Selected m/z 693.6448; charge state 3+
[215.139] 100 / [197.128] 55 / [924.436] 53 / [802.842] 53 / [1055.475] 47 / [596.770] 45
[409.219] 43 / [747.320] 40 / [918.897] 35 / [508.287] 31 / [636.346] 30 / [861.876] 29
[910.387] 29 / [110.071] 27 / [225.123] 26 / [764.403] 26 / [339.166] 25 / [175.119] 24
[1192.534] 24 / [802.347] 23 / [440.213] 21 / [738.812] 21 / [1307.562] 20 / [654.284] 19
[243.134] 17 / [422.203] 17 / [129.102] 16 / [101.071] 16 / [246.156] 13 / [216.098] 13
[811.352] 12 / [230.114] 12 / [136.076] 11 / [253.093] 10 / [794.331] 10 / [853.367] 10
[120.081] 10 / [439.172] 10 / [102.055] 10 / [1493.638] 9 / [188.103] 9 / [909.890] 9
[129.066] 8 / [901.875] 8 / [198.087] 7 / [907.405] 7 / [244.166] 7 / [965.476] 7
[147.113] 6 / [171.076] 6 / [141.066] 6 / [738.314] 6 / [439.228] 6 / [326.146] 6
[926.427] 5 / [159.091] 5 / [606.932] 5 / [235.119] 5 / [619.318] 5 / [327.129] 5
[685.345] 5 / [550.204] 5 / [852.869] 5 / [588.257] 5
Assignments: y1 = 175.119, y2 = 246.156, y3 = 409.219, y4 = 508.287, y5 = 636.346, y6 = 764.403, y7 = 924.436, y8 = 1055.475, y9 = 1192.534, y9++ = 596.770, y10 = 1307.562, y10++ = 654.284, y11 = 1493.638, y11++ = 747.320, y12++ = 811.352, y13++ = 861.876, y14++ = 918.897, b2 = 243.134, y5-NH3 = 619.318, y7-NH3 = 907.405, y9-NH3++ = 588.257, y11-H2O++ = 738.314, y11-NH3++ = 738.812, y12-H2O++ = 802.347, y12-NH3++ = 802.842, y13-H2O++ = 852.869, y13-NH3++ = 853.367, y14-H2O++ = 909.890, y14-NH3++ = 910.387, b2-H2O = 225.123, b3-H2O = 339.166, b4-H2O = 440.213, a1 = 102.055, a2 = 215.139, int NT-CO = 188.103, int NT-H2O = 198.087, int NT = 216.098, int TQ = 230.114, int DH = 253.093, int WDH = 439.172, Imm-Q = 101.071, Imm-H = 110.071, Imm-Y = 136.076, Imm-W = 159.091
Best match: ELNTQWDHMC[+57.0215]QQVYAR, probability 99%
Formula: C88H131N27O28S2
Calculated mass: 2077.9098 Da
Precursor error: +1.3 ppm
Matched intensity: 83%
Bonds covered: 14 of 15

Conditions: Sampled organism(s): Homo sapiens. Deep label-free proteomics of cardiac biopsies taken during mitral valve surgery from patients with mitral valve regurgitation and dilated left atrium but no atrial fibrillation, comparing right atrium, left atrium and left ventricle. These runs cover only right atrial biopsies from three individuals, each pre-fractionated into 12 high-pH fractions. Sample conditions: material: right atrium biopsy; clinical group: mitral valve regurgitation; fraction: 5. Cleavage enzyme: trypsin. How were the spectra acquired? On Q Exactive, using HCD.